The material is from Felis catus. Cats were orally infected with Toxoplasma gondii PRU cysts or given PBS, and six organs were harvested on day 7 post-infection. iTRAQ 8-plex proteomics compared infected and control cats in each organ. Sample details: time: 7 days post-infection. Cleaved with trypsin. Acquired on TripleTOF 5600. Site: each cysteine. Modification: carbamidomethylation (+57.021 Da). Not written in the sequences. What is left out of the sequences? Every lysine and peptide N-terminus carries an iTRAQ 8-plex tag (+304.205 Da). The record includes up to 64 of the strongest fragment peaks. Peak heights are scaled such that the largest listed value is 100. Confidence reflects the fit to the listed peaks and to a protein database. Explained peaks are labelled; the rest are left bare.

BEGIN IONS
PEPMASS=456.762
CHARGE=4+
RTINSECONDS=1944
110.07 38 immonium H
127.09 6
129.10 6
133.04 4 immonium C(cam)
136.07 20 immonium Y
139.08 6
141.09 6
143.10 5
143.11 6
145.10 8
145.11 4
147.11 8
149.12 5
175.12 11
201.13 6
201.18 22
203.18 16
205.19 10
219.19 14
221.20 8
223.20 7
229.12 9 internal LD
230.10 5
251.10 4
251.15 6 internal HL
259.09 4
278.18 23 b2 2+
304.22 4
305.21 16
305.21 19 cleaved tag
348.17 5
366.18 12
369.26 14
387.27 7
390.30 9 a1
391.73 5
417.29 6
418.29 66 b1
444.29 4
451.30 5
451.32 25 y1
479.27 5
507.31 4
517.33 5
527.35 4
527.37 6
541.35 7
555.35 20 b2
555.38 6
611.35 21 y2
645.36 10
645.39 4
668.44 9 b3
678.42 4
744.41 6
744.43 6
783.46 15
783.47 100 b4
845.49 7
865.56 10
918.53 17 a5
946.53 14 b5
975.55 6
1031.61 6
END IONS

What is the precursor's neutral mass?
By the relation M = (m/z − 1.00728) × 4, M is 1823.019 Da.

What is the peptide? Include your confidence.
LHLDYIGPCK
Est. probability: 0.99

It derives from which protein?
SPARC (SPARC, A0ABI7ZTG9), residues 146 to 155.

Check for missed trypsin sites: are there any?
Zero.

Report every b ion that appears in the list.
b1, b2, b3, b4 and b5.